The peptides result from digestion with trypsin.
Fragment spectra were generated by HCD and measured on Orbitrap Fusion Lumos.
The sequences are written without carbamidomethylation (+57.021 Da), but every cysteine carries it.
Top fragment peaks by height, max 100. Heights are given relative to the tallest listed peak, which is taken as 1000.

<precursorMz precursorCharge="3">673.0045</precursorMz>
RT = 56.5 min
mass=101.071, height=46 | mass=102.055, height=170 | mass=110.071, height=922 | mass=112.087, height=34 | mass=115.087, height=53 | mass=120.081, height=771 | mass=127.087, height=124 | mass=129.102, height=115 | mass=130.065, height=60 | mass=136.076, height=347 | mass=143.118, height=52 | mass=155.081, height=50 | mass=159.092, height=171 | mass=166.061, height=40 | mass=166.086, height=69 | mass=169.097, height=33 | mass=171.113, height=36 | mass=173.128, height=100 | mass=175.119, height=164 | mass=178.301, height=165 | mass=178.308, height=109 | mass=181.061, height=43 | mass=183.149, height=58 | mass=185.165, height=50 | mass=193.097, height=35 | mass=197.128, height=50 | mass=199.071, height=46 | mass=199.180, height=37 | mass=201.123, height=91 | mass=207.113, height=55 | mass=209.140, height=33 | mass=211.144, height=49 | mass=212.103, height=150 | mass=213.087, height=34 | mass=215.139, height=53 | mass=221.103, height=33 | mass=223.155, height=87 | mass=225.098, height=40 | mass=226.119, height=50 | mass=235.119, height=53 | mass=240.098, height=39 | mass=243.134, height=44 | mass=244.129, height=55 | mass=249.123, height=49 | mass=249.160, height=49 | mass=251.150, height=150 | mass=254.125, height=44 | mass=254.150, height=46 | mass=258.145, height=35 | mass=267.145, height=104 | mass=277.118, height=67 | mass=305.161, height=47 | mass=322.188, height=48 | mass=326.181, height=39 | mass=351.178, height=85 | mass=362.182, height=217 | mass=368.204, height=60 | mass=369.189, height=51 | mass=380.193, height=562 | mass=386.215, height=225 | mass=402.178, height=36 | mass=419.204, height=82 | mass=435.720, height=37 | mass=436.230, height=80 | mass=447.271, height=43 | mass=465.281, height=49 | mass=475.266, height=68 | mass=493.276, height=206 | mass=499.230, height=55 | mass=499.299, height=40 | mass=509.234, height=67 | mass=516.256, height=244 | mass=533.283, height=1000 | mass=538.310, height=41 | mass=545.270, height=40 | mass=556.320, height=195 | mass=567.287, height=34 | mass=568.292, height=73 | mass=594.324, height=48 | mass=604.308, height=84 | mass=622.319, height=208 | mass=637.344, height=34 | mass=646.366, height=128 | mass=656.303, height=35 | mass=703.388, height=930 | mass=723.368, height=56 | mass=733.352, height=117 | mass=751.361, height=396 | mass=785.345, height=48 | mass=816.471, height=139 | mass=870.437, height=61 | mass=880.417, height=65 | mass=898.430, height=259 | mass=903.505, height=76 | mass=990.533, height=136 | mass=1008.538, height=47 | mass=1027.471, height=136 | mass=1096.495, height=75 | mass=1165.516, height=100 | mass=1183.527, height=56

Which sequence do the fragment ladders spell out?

Given a precursor m/z of 673.0045 and a charge of 3+, the neutral mass equals 2015.992 Da.

y series, C-terminal end first, starting from the mass of water plus a proton (19.018):
y1 166.086: +147.068 = F
y2 322.188: +156.102 = R
y3 436.230: +114.042 = N
y4 533.283: +97.053 = P
y5 646.366: +113.083 = L/I
y6 703.388: +57.022 = G
y7 816.471: +113.083 = L/I
y8 903.505: +87.034 = S
y9 990.533: +87.028 = S
Subtract the last y ion from the whole peptide (MH+): 1026.47 = a gap, not read here

b series, read from the N-terminus, beginning at a proton (1.007):
b2 243.134: +242.127 = maybe E + L/I, or K + N; order not shown
b3 380.193: +137.059 = H
b4 493.276: +113.083 = L/I
b5 622.319: +129.043 = E
b6 751.361: +129.042 = E
b7 898.430: +147.069 = F
b8 1027.471: +129.041 = E

Partial sequence: {242.127}HLEEFESSLGLPNRF. I and L are not distinguished.

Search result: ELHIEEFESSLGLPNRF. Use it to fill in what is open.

- EL: calculated 242.127, observed 242.127
Its calculated mass is 2015.995 Da, and the precursor gives 2015.992.

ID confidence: confident, 99%
Assignments:
* 166.086 = y1
* 322.188 = y2
* 436.230 = y3
* 533.283 = y4
* 267.145 = y4 2+
* 646.366 = y5
* 703.388 = y6
* 816.471 = y7
* 903.505 = y8
* 990.533 = y9
* 243.134 = b2
* 380.193 = b3
* 493.276 = b4
* 622.319 = b5
* 751.361 = b6
* 898.430 = b7
* 1027.471 = b8
* 305.161 = y2-NH3
* 419.204 = y3-NH3
* 516.256 = y4-NH3
* 362.182 = b3-H2O
* 475.266 = b4-H2O
* 604.308 = b5-H2O
* 733.352 = b6-H2O
* 880.417 = b7-H2O
* 1096.495 = b9-H2O
* 1183.527 = b10-H2O
* 102.055 = a1
* 215.139 = a2
* 465.281 = a4
* 594.324 = a5
* 723.368 = a6
* 870.437 = a7
* 143.118 = LG-CO internal
* 171.113 = LG internal
* 173.128 = SL-CO internal
* 183.149 = LP-CO internal
* 201.123 = SL internal
* 211.144 = LP internal
* 212.103 = PN internal
* 223.155 = LH-CO internal
* 249.123 = EF-CO internal
* 251.150 = LH internal
* 258.145 = SLG internal
* 277.118 = EF internal
* 368.204 = PNR internal
* 509.234 = HIEE internal
* 110.071 = imm H
* 112.087 = imm R-NH3
* 120.081 = imm F